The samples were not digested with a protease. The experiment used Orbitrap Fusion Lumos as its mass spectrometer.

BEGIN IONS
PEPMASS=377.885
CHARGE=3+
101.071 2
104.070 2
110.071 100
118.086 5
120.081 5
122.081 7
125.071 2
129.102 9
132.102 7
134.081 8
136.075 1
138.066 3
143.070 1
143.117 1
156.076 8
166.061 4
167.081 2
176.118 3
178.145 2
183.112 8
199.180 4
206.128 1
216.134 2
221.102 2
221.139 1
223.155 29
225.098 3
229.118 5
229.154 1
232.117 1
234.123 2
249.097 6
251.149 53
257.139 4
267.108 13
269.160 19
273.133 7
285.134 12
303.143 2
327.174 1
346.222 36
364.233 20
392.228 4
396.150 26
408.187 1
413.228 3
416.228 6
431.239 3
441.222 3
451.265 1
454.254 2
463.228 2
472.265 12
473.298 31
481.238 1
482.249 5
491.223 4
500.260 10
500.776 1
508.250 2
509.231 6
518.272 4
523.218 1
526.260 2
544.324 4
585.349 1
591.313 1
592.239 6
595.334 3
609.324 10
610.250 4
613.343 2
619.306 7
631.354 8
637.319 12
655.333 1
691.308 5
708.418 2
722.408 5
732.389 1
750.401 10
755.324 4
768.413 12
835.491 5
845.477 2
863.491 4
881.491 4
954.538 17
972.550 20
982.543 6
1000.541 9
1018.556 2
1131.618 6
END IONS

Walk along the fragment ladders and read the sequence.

Precursor m/z 377.885 at 3+ works out to 1130.633 Da neutral mass.

We read the y series from the C-terminus, starting from water plus a proton (19.018):
y1 132.102: +113.084 = L/I
y2 269.160: +137.058 = H
y3 416.228: +147.068 = F
y4 544.324: +128.096 = K
y5 631.354: +87.030 = S
y6 768.413: +137.059 = H
y7 881.491: +113.078 = L/I
Spacing between the final y ion and MH+: 250.15 = a gap that fits H + L/I (order open)

b ions read from the N-terminal end; the starting point is a proton (1.007):
b2 251.149: +250.142 = a gap that fits H + L/I (order open)
b3 364.233: +113.084 = L/I
b ion 863.491: +499.258 = residues not identified by this step
b ion 1000.541: +137.050 = H
Step from the final b ion to the whole peptide (MH+ - H2O): 113.09 = L/I

Together the steps give [250.142]LHSKFHL, with each open stretch written as its mass. L stands for leucine or isoleucine, which have the same mass.

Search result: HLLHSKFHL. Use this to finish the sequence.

HL accounts for the 250.142 gap (calc. 250.143).
Peptide mass: 1130.635 Da (calculated).

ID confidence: 99%
Annotated peaks:
- imm. H, 110.071
- imm. F, 120.081
- y1, 132.102
- internal-SK, 216.134
- a2, 223.155
- internal-HS, 225.098
- b2, 251.149
- internal-FH-CO, 257.139
- y2, 269.160
- internal-FH, 285.134
- b3-H2O, 346.222
- b3, 364.233
- internal-KFH, 413.228
- y3, 416.228
- internal-LLHS, 451.265
- internal-HSKF, 500.260
- b8++, 500.776
- y4, 544.324
- y5-H2O, 613.343
- y5, 631.354
- y6-H2O, 750.401
- y6, 768.413
- a7, 835.491
- b7-H2O, 845.477
- b7, 863.491
- y7, 881.491
- a8, 972.550
- b8-H2O, 982.543
- b8, 1000.541